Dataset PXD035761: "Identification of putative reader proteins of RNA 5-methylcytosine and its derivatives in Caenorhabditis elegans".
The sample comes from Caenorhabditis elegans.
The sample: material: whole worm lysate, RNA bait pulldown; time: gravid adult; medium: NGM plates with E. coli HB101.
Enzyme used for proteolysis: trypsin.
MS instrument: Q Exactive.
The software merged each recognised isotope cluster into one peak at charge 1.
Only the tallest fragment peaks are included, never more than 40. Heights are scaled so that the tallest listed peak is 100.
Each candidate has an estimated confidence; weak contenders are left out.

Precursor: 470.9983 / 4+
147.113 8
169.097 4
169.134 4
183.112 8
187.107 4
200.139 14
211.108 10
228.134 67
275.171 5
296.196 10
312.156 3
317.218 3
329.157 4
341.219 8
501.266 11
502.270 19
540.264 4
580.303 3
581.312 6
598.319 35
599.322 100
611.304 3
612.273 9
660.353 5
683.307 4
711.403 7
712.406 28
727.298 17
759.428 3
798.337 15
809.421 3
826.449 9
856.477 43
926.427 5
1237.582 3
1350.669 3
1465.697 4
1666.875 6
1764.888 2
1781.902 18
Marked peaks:
- 147.113: y1 +K
- 317.218: y3 +AV
- 660.353: y6 +DLD
- 759.428: y7 +V
- 856.477: y8 +P
- 1666.875: y16
- 1781.902: y17 +D
- 1764.888: y17-NH3
- 187.107: a2
Proposed sequence: VDGRPGEN(deam)AKPVDLDAVK, 75%; VDGR(cit)PGENAKPVDLDAVK, 5%; something else, 20%
These differ only in where the modification sits.
Precursor neutral mass: 1879.964 Da